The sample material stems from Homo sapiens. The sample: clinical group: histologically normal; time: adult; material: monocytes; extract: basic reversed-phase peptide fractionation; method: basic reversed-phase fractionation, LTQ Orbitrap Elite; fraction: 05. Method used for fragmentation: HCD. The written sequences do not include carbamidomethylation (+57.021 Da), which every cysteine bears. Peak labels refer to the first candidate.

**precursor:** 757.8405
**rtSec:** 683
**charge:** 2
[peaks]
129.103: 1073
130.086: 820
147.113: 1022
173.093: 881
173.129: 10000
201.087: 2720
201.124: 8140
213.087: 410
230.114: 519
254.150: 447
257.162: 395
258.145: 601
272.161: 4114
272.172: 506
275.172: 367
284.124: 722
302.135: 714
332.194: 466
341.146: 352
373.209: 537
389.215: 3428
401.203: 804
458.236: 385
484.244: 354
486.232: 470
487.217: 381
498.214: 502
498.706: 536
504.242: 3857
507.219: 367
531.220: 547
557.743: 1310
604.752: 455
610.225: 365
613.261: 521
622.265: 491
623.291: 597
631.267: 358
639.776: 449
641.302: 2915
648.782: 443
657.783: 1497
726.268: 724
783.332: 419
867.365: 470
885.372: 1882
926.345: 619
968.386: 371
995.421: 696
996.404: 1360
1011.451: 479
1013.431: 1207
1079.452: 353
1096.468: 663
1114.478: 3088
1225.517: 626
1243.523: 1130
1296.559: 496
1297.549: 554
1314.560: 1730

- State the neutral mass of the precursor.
  The expression (m/z − 1.00728) × 2 evaluates to 1513.666 Da.

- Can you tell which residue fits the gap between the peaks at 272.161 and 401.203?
  Observed difference: 129.042. Matching residue: glutamate (E). Residue mass: 129.043.

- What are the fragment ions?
  147.113 y1 +K | 275.172 y2 +Q | 332.194 y3 +G | 389.215 y4 +G | 504.242 y5 +N(deam) | 641.302 y6 +H | 885.372 y8 +ED | 1013.431 y9 +Q | 507.219 y9^2+ | 1114.478 y10 +T | 557.743 y10^2+ | 1243.523 y11 +E | 622.265 y11^2+ | 1314.560 y12 +A | 657.783 y12^2+ | 201.124 b2 +SL | 272.161 b3 +A | 401.203 b4 +E | 129.103 y1-H2O | 130.086 y1-NH3 | 257.162 y2-H2O | 258.145 y2-NH3 | 487.217 y5-NH3 | 867.365 y8-H2O | 995.421 y9-H2O | 996.404 y9-NH3 | 498.214 y9-H2O^2+ | 498.706 y9-NH3^2+ | 1096.468 y10-H2O | 1225.517 y11-H2O | 613.261 y11-H2O^2+ | 1296.559 y12-H2O | 648.782 y12-H2O^2+ | 254.150 b3-H2O | 484.244 b5-H2O | 173.129 a2 | 373.209 a4 | 173.093 AE-CO internal | 201.087 AE internal | 230.114 TQ internal | 284.124 AET-H2O internal | 302.135 AET internal

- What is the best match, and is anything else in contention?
  SLAETQEDHN(deam)GGQK
Confidence in the match: 99%

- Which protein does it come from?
  Integrin beta-2 (ITGB2, P05107), residues 83 to 96.